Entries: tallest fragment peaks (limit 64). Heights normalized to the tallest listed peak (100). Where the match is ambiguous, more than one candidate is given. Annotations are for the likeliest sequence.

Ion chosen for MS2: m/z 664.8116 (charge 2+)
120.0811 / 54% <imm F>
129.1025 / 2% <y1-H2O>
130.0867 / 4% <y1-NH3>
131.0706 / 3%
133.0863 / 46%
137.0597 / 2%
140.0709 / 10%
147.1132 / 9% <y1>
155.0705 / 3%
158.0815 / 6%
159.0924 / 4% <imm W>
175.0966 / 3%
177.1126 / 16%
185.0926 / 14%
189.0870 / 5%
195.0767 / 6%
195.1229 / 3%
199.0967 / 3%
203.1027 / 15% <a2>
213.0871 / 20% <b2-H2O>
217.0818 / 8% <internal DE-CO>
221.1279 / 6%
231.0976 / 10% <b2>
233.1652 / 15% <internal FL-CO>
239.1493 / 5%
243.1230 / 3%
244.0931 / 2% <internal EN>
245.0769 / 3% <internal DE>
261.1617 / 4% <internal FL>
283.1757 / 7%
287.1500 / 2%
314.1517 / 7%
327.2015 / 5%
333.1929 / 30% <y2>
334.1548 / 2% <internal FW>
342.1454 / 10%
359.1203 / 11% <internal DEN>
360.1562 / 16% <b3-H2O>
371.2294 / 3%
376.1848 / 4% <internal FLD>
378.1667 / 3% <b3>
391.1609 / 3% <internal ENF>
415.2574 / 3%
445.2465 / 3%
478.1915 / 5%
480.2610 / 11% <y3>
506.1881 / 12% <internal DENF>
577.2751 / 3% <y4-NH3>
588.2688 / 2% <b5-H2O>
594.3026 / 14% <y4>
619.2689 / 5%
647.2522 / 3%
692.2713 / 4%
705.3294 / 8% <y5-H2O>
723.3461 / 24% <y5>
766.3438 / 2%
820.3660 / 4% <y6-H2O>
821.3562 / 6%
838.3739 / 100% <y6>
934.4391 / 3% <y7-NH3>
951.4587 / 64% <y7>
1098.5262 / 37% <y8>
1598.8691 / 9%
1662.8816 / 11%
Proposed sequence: ETFLDENFWK - 99%
Modifications: none
Mass error: +0.1 ppm
Backbone bonds with an ion: 8 of 9
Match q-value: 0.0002
Protein: Alpha-tocopherol transfer protein-like (LOC113506549, A0A7E5WWH2)
Precursor neutral mass: 1327.609 Da
Residues the ladder does not order: E1-T2

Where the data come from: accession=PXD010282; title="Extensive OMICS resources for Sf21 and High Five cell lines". Organisms in this study: Spodoptera frugiperda and Trichoplusia ni. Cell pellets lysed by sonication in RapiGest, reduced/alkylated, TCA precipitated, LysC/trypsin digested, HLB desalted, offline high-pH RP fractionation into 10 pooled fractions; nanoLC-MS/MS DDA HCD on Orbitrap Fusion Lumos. Sample conditions: strain: High Five; material: cells; extract: tryptic peptides, high pH reversed-phase prefractionated; method: MaxQuant Andromeda peak list, HCD FTMS. Enzyme: trypsin. Charge deconvolution was applied to those fragments whose charge was readable.